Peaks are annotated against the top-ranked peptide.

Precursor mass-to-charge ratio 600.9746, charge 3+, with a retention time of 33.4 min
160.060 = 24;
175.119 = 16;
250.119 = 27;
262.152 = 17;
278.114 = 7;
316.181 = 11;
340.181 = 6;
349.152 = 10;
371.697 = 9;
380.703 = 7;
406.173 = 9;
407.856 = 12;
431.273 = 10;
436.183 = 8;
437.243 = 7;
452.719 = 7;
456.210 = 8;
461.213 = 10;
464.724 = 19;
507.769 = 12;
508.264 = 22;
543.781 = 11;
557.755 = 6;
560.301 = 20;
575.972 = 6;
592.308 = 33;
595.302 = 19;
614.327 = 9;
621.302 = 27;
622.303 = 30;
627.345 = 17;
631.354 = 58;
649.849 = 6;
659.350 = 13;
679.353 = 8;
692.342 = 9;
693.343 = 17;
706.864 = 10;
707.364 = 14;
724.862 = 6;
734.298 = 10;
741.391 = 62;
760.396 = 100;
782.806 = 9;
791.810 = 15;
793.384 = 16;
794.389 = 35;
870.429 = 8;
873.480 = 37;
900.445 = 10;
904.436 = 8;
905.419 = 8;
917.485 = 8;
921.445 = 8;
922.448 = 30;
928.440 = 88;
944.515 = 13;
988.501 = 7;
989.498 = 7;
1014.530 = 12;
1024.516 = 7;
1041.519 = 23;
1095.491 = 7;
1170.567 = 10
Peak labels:
- 175.119: y1
- 631.354: y6
- 316.181: y6^2
- 760.396: y7
- 380.703: y7^2
- 873.480: y8
- 437.243: y8^2
- 928.440: b8
- 464.724: b8^2
- 1041.519: b9
- 1170.567: b10
- 614.327: y6-17
- 371.697: y7-18^2
- 456.210: b8-17^2
- 900.445: a8
- 595.302: prec-17^3
Call: EERIAEAEIENLTGAR
Estimated confidence: 90%
Calculated mass: 1799.9014 Da | Mass error: +0.3 ppm | Matched intensity: 39% | Bonds covered: 4 of 15 | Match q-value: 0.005 | Observed mass: 1799.902 Da
Probably co-isolated: NYQTAPFDSR, 2+, precursor 599.78. Ions: y2 262.152, b2 278.114, b3 406.173, y5 621.302, y6 692.342, y7 793.384, y8 921.445

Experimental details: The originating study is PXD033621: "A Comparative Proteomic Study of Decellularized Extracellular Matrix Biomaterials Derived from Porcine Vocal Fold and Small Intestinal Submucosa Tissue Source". The sample derives from Sus scrofa. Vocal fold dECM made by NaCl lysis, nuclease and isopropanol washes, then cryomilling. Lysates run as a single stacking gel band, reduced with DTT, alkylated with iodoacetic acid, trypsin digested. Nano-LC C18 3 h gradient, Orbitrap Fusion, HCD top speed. Enzymatic digestion was performed using trypsin. The mass spectrometer was Orbitrap Fusion.